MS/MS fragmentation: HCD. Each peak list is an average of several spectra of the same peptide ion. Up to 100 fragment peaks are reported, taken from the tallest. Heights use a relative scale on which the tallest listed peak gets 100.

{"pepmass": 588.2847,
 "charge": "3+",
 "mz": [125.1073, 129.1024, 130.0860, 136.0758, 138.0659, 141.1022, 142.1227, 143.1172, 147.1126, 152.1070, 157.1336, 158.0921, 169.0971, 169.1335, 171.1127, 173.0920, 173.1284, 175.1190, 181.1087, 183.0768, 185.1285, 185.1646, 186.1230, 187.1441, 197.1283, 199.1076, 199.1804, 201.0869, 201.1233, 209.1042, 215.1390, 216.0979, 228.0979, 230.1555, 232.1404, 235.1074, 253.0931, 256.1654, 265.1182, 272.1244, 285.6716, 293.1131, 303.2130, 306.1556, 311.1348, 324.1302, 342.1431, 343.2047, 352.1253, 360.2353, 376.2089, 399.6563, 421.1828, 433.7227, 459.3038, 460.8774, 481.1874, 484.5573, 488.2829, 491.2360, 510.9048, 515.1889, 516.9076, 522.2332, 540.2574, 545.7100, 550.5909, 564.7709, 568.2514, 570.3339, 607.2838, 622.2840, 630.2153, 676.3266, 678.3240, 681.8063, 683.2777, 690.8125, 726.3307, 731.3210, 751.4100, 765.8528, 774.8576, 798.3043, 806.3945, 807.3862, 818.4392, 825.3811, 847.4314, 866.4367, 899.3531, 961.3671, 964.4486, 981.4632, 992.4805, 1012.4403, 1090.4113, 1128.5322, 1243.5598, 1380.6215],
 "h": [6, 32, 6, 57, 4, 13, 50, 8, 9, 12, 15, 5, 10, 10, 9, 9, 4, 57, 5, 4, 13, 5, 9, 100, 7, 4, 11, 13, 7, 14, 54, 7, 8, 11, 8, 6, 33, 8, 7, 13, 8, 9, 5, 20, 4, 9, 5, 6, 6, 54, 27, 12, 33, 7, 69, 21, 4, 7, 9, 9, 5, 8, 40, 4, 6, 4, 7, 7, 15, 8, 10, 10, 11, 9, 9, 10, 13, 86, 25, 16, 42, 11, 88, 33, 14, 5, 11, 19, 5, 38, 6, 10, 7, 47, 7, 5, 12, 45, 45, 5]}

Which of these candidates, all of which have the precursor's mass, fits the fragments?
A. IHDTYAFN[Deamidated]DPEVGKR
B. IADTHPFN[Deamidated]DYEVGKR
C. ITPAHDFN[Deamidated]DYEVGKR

ITPAHDFN[Deamidated]DYEVGKR, labeled C.

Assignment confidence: secure
Peaks accounted for:
136.08	imm Y
141.10	int PA-28
158.09	y1-17
169.10	int PA
171.11	int TP-28
175.12	y1
181.11	int AH-28
186.12	int GK
187.14	a2
197.13	b2-18
199.11	int TP
209.10	int AH
215.14	b2
230.16	y4^2
253.09	int HD
265.12	int YE-28
285.67	y5-18^2
293.11	int YE
303.21	y2
306.16	int PAH
324.13	int AHD
343.20	y3-17
360.24	y3
376.21	y6^2
421.18	int PAHD
433.72	y7^2
459.30	y4
484.56	y12^3
491.24	y8^2
515.19	int HDFN[Deamidated]
516.91	y13^3
550.59	y14^3
564.77	y9^2
568.25	int PAHDF
570.33	y5-18
622.28	y10^2
681.81	y11-18^2
683.28	int PAHDFN[Deamidated]
690.81	y11^2
726.33	y12^2
751.41	y6
765.85	y13-18^2
774.86	y13^2
825.38	y14^2
866.44	y7
981.46	y8
1012.44	b9
1128.53	y9
1243.56	y10
1380.62	y11